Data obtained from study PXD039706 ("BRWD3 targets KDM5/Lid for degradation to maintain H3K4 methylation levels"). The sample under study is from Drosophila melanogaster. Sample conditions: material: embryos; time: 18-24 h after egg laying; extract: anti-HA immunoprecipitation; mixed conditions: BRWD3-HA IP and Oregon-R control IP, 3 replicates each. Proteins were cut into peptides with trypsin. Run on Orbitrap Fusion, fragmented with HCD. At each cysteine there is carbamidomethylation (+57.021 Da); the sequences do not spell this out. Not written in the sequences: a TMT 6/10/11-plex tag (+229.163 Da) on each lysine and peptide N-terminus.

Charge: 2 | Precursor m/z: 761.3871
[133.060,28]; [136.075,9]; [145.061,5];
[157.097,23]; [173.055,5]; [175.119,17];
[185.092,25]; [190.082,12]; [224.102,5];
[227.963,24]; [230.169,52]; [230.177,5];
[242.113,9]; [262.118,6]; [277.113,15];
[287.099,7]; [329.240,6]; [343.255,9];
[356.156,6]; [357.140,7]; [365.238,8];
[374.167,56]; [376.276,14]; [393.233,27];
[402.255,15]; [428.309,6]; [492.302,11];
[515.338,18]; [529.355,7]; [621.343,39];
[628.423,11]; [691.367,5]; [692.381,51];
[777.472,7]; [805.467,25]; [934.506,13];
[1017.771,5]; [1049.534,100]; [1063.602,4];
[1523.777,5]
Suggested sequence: YVEAIEDVPSGN [confident]
Theoretical neutral mass: 1520.7561 Da
Explained intensity: 76%
Backbone bonds with an ion: 11 of 11
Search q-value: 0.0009
Protein: Eukaryotic translation elongation factor 2 (eEF2, P13060)
Precursor neutral mass: 1520.760 Da
Cleavage: one end was not made by the enzyme
Residues whose order the peaks leave open: none
Fragment assignments:
[133.060,28] y1; [136.075,9] immonium Y; [145.061,5] internal SG;
[157.097,23] internal PS-CO; [173.055,5] y2-NH3; [175.119,17] none;
[185.092,25] internal PS; [190.082,12] y2; [224.102,5] internal PSG-H2O;
[227.963,24] none; [230.169,52] intact tag; [230.177,5] none;
[242.113,9] internal PSG; [262.118,6] none; [277.113,15] y3;
[287.099,7] none; [329.240,6] none; [343.255,9] none;
[356.156,6] y4-H2O; [357.140,7] y4-NH3; [365.238,8] a1;
[374.167,56] y4; [376.276,14] none; [393.233,27] b1;
[402.255,15] none; [428.309,6] none; [492.302,11] b2;
[515.338,18] none; [529.355,7] none; [621.343,39] b3;
[628.423,11] none; [691.367,5] none; [692.381,51] b4;
[777.472,7] a5; [805.467,25] b5; [934.506,13] b6;
[1017.771,5] none; [1049.534,100] b7; [1063.602,4] none;
[1523.777,5] none